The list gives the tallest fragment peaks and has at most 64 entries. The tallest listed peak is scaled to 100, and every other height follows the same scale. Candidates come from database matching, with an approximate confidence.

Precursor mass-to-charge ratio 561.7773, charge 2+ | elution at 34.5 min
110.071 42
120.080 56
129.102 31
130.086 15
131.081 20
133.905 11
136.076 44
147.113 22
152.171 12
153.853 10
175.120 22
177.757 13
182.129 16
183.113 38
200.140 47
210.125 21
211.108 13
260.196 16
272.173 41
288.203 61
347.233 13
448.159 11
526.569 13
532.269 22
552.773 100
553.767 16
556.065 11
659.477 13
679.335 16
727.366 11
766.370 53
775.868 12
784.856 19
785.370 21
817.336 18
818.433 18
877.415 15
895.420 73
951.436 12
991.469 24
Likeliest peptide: QVESFEDLR (99%)
Error: +4.2 ppm | Bond coverage: 6 of 8 | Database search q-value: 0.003 | Species: Mus musculus | Order not fixed by the main ion series: Q1-V2, E6-D7
Ion assignments: 120.080 [Imm-F], 175.120 [y1], 200.140 [a2], 210.125 [b2-18], 211.108 [b2-17], 288.203 [y2], 532.269 [y4], 552.773 [parent-18^2], 679.335 [y5], 766.370 [y6], 817.336 [b7-18], 877.415 [y7-18], 895.420 [y7]

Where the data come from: Sample from Mus musculus. Sample details: material: primary myoblasts; genotype: floxed control (Tnf flox); time: 2 days differentiation; extract: nuclear protein fraction. The protease used was trypsin. Which instrument and fragmentation? Orbitrap Exploris 480 and HCD.